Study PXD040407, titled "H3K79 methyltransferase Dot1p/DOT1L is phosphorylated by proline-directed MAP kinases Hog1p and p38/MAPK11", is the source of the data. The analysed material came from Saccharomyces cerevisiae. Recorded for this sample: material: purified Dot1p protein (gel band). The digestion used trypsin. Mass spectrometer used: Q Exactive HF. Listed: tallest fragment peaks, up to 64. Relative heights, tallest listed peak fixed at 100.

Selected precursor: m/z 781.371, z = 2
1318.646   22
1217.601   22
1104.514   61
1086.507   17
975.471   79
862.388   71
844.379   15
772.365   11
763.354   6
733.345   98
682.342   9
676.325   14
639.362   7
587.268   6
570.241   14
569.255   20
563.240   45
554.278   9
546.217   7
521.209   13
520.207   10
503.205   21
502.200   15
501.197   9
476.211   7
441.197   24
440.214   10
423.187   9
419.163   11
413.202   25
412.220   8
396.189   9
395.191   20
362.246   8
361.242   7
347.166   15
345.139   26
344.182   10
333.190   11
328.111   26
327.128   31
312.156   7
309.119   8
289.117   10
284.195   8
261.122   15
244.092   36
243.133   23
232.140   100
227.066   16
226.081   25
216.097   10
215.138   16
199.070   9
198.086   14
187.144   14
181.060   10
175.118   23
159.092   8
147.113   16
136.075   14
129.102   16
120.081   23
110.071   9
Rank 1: QDTLELEGISEDGR, probability 0.99
Elemental formula: C63H104N18O28
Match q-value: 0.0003
Source protein: Phosphatidylinositol 4,5-bisphosphate 5-phosphatase INP51 (INP51, P40559)
Measured neutral mass: 1560.727 Da
Order not fixed by the main ion series: Q1-D2
Annotation: [(175.118, "y1 +R"), (232.140, "y2 +G"), (347.166, "y3 +D"), (476.211, "y4 +E"), (563.240, "y5 +S"), (676.325, "y6 +I"), (733.345, "y7 +G"), (862.388, "y8 +E"), (975.471, "y9 +L"), (1104.514, "y10 +E"), (1217.601, "y11 +L"), (1318.646, "y12 +T"), (244.092, "b2 +QD"), (345.139, "b3 +T"), (587.268, "b5 +LE"), (546.217, "y5-NH3"), (844.379, "y8-H2O"), (423.187, "y8-NH3^2"), (1086.507, "y10-H2O"), (226.081, "b2-H2O"), (227.066, "b2-NH3"), (327.128, "b3-H2O"), (328.111, "b3-NH3"), (440.214, "b4-H2O"), (441.197, "b4-NH3"), (569.255, "b5-H2O"), (570.241, "b5-NH3"), (682.342, "b6-H2O"), (216.097, "a2"), (772.365, "precursor-H2O^2"), (187.144, "int. TL-CO"), (215.138, "int. TL"), (243.133, "int. LE"), (344.182, "int. TLE")]